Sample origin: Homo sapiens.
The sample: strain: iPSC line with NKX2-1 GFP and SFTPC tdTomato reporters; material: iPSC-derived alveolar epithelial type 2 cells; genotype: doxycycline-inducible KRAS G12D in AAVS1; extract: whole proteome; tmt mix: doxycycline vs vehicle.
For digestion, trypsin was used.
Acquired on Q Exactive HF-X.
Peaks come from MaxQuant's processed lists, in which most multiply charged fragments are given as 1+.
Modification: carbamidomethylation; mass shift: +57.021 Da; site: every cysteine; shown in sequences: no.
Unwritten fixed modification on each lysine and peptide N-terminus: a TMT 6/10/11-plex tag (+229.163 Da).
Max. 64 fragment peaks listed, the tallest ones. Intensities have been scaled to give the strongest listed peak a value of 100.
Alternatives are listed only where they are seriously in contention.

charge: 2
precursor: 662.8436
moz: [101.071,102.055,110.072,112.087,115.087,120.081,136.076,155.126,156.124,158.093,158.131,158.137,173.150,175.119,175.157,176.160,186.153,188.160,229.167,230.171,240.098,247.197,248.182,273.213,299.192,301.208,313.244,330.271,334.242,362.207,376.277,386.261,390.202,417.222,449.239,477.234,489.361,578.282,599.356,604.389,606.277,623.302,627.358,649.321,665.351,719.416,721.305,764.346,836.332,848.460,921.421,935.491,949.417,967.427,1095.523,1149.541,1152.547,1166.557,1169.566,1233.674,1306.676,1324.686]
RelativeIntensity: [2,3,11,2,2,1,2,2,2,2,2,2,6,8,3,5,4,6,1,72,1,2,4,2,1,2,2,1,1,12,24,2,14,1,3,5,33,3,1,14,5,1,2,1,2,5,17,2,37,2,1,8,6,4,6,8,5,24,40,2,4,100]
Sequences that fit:
1. CSEDDLK [very strong, 99%]
Formula: C49[13C]8H95N11[15N]2O20S | Calculated mass: 1323.6746 Da | Explained intensity: 66% | Protein: RNA-binding protein 28 (RBM28, Q9NW13) | Position in protein: 125-131 | Observed mass: 1323.673 Da | Order not fixed by the main ion series: none
Assignments:
376.277	y1
489.361	y2
604.389	y3
719.416	y4
848.460	y5
935.491	y6
390.202	b1
477.234	b2
606.277	b3
721.305	b4
836.332	b5
949.417	b6
362.207	a1
449.239	a2
578.282	a3
921.421	a6
1324.686	prec
102.055	imm E
230.171	intact tag